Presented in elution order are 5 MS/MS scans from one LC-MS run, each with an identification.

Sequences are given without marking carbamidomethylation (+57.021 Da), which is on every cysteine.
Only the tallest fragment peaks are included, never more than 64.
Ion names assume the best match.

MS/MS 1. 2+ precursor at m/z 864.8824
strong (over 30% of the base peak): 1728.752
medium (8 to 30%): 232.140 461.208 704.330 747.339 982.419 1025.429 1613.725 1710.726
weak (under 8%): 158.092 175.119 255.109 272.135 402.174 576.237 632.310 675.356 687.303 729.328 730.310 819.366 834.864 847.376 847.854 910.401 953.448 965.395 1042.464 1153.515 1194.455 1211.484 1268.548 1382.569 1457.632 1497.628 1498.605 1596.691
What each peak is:
* 175.12 = y(1) +R
* 232.14 = y(2) +G
* 461.21 = y(4) +ND
* 576.24 = y(5) +D
* 704.33 = y(6) +K
* 982.42 = y(8) +YD
* 1211.48 = y(10) +ND
* 1457.63 = y(12) +FV
* 1613.73 = y(13) +R
* 272.14 = b(2) +DR
* 632.31 = b(5) +FVN
* 747.34 = b(6) +D
* 910.40 = b(7) +Y
* 1025.43 = b(8) +D
* 1153.52 = b(9) +K
* 1268.55 = b(10) +D
* 1497.63 = b(12) +ND
* 158.09 = y(1)-NH3
* 687.30 = y(6)-NH3
* 965.40 = y(8)-NH3
* 1194.46 = y(10)-NH3
* 1596.69 = y(13)-NH3
* 255.11 = b(2)-NH3
* 402.17 = b(3)-NH3
* 730.31 = b(6)-NH3
* 1728.75 = parent
Interpretation: DRFVNDYDKDNDGR [firm]

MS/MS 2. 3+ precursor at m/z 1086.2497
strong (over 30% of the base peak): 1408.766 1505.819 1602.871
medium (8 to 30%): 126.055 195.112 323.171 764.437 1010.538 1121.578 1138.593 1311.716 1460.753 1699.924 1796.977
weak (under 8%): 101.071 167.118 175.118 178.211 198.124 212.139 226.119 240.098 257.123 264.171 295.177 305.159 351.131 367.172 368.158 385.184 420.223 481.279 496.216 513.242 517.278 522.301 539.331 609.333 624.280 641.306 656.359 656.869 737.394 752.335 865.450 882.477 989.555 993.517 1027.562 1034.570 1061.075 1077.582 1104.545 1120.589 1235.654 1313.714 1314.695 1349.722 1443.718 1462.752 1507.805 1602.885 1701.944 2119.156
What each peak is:
* 175.12 = y(1) +R
* 539.33 = y(5)
* 764.44 = y(7) +PQ
* 989.56 = y(9) +PQ
* 1311.72 = y(12) +PQP
* 656.36 = y(12)^2+
* 1408.77 = y(13) +P
* 1505.82 = y(14) +P
* 1602.87 = y(15) +P
* 1699.92 = y(16) +P
* 1796.98 = y(17) +P
* 2119.16 = y(20) +PPQ
* 882.48 = b(7)
* 1010.54 = b(8) +Q
* 1138.59 = b(9) +Q
* 1235.65 = b(10) +P
* 1460.75 = b(12) +PQ
* 522.30 = y(5)-NH3
* 481.28 = b(4)-NH3
* 609.33 = b(5)-NH3
* 737.39 = b(6)-NH3
* 865.45 = b(7)-NH3
* 993.52 = b(8)-NH3
* 1120.59 = b(9)-H2O
* 1121.58 = b(9)-NH3
* 1314.70 = b(11)-H2O
* 1443.72 = b(12)-NH3
* 167.12 = internal PP-CO
* 195.11 = internal PP
* 198.12 = internal QP-CO
* 226.12 = internal QP
* 257.12 = internal QQ
* 323.17 = internal QPP
* 385.18 = internal QQQ
* 420.22 = internal PPQP
* 513.24 = internal QQQQ
* 517.28 = internal PPQPP
* 101.07 = imm(Q)
Interpretation: KLQQQQQQQPPQPPPPPPQPPQPQPGPLR [firm]

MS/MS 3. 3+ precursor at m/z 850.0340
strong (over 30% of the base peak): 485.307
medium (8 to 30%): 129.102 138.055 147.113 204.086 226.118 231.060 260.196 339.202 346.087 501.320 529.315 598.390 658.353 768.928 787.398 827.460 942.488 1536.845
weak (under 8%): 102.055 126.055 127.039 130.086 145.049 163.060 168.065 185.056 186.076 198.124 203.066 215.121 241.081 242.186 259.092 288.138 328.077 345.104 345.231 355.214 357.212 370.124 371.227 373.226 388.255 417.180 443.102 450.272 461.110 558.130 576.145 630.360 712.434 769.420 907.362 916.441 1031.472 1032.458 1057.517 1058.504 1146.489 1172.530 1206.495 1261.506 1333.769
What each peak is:
* 147.11 = y(1) +K
* 260.20 = y(2) +L
* 388.26 = y(3) +Q
* 485.31 = y(4) +P
* 598.39 = y(5) +L
* 712.43 = y(6) +N
* 827.46 = y(7) +D
* 942.49 = y(8) +D
* 1057.52 = y(9) +D
* 1172.53 = y(10) +D
* 242.19 = b(2) +KI
* 373.23 = b(3) +M
* 529.32 = b(5) +GV
* 658.35 = b(6) +E
* 787.40 = b(7) +E
* 916.44 = b(8) +E
* 1031.47 = b(9) +D
* 1146.49 = b(10) +D
* 129.10 = y(1)-H2O
* 130.09 = y(1)-NH3
* 371.23 = y(3)-NH3
* 355.21 = b(3)-H2O
* 345.23 = a(3)
* 501.32 = a(5)
* 630.36 = a(6)
* 198.12 = internal PQ-CO
* 203.07 = internal DD-CO
* 226.12 = internal PQ
* 231.06 = internal DD
* 241.08 = internal EE-H2O
* 259.09 = internal EE
* 288.14 = internal MGV
* 339.20 = internal LPQ
* 345.10 = internal DDN
* 346.09 = internal DDD
* 417.18 = internal MGVE
* 102.06 = imm(E)
Interpretation: KIMGVEEEDDDDDDDDNLPQLK [firm]

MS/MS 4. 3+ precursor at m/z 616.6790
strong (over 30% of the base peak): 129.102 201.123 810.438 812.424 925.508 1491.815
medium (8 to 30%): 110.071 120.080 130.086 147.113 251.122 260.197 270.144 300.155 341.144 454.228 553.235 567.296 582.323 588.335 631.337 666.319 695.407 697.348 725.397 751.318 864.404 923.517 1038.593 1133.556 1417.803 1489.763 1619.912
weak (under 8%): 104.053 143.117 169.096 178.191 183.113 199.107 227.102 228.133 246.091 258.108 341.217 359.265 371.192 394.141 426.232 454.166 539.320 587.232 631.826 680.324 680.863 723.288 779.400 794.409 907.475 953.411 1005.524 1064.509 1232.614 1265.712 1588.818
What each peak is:
* 147.11 = y(1) +K
* 260.20 = y(2) +L
* 359.27 = y(3) +V
* 588.34 = y(5) +ND
* 725.40 = y(6) +H
* 812.42 = y(7) +S
* 925.51 = y(8) +I
* 1038.59 = y(9) +L
* 1265.71 = y(11) +NL
* 1491.82 = y(13) +PE
* 1619.91 = y(14) +K
* 697.35 = b(6)
* 810.44 = b(7) +L
* 923.52 = b(8) +L
* 1489.76 = b(13)
* 1588.82 = b(14) +V
* 129.10 = y(1)-H2O
* 130.09 = y(1)-NH3
* 794.41 = y(7)-H2O
* 680.32 = b(6)-NH3
* 201.12 = a(2)
* 199.11 = internal PE-CO
* 227.10 = internal PE
* 228.13 = internal NL
* 341.14 = internal PEN
* 341.22 = internal NLL
* 454.17 = internal SHND
* 454.23 = internal PENL
* 110.07 = imm(H)
Interpretation: DIKPENLLISHNDVLK [firm]

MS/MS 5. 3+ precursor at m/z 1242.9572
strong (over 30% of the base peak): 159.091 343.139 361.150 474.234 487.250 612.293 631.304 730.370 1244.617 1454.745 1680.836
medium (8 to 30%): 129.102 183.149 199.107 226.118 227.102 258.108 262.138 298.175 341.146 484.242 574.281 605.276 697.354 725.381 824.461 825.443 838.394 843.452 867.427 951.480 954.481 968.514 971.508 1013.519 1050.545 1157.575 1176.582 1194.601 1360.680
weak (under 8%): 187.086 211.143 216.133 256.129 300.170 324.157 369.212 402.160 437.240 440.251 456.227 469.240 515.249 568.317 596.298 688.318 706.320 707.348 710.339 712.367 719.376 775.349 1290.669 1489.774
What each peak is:
* 262.14 = y(2) +DK
* 487.25 = y(4) +PQ
* 574.28 = y(5) +S
* 631.30 = y(6) +G
* 730.37 = y(7) +V
* 843.45 = y(8) +L
* 971.51 = y(9) +Q
* 1157.58 = y(11) +GE
* 1244.62 = y(12) +S
* 1454.75 = y(14) +PL
* 1680.84 = y(16) +PE
* 361.15 = b(3) +SSW
* 474.23 = b(4) +L
* 605.28 = b(5) +M
* 706.32 = b(6) +T
* 1176.58 = b(11)
* 1360.68 = b(13) +LA
* 129.10 = y(1)-H2O
* 187.09 = y(3)-NH3^2+
* 469.24 = y(4)-H2O
* 712.37 = y(7)-H2O
* 825.44 = y(8)-H2O
* 954.48 = y(9)-NH3
* 867.43 = y(17)-H2O^2+
* 343.14 = b(3)-H2O
* 456.23 = b(4)-H2O
* 688.32 = b(6)-H2O
* 775.35 = b(7)-H2O
* 951.48 = b(18)-NH3^2+
* 183.15 = internal PL-CO
* 199.11 = internal PE-CO
* 211.14 = internal PL
* 216.13 = internal SK
* 226.12 = internal PQ
* 227.10 = internal PE
* 256.13 = internal PSA
* 258.11 = internal QE
* 298.18 = internal PLS
* 300.17 = internal WL
* 324.16 = internal PEP
* 341.15 = internal PQD
* 369.21 = internal PSAL
* 402.16 = internal SGEQ
* 437.24 = internal PEPL
* 440.25 = internal PSALA
* 484.24 = internal PLSGE
* 612.29 = internal PLSGEQ
* 159.09 = imm(W)
Interpretation: SSWLMTSKPSALAQETSLGAPEPLSGEQLVGSPQDK [good]

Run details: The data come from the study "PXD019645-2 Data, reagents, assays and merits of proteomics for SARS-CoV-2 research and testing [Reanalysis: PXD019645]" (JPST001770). Cleavage enzyme: trypsin. These spectra were measured on Orbitrap Fusion Lumos.